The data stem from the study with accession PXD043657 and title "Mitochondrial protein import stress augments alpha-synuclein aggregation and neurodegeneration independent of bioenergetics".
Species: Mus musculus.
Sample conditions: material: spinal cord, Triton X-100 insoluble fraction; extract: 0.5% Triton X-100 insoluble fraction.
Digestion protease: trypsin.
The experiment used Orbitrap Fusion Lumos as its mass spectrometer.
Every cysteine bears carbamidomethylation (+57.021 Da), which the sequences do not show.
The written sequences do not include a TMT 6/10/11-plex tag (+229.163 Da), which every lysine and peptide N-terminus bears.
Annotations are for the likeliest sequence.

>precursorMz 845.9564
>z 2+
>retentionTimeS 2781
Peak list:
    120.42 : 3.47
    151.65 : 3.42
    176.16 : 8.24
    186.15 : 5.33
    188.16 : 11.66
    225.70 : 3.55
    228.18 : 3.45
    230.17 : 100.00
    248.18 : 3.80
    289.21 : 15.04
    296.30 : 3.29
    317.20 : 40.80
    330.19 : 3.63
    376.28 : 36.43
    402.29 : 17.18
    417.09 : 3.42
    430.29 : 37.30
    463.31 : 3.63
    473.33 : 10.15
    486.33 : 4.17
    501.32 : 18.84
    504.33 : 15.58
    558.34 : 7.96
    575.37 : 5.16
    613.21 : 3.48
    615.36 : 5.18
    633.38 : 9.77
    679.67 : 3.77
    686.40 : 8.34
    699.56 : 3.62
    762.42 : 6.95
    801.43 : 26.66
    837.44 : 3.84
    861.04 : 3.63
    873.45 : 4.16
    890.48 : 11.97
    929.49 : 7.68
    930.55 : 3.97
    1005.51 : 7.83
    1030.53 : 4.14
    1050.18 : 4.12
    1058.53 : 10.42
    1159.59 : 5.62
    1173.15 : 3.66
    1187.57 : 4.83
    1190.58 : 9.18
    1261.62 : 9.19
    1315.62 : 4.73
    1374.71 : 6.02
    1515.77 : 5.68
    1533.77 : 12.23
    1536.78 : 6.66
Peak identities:
- y1+, 376.28
- y2+, 504.33
- y3+, 633.38
- y4+, 762.42
- y5+, 890.48
- y6+, 1005.51
- y8+, 1190.58
- y9+, 1261.62
- y10+, 1374.71
- b1+, 317.20
- b2+, 430.29
- b3+, 501.32
- b4+, 558.34
- b5+, 686.40
- b6+, 801.43
- b7+, 929.49
- b8+, 1058.53
- b9+, 1187.57
- y2-H2O+, 486.33
- y3-H2O+, 615.36
- y5-NH3+, 873.45
- a1+, 289.21
- a2+, 402.29
- a3+, 473.33
- a8+, 1030.53
- a9+, 1159.59
- p-NH3++, 837.44
- tag ion, 230.17
Suggested sequence: SLAGQDQEEQK
Confidence in the match: 0.99
Modified residues: only the fixed ones | Chemical formula: C65[13C]8H121N17[15N]2O26 | Calculated monoisotopic mass: 1689.8939 Da | Precursor error: +2.6 ppm | Bond coverage: 10 of 10 | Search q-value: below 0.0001 | Taxon: Mus musculus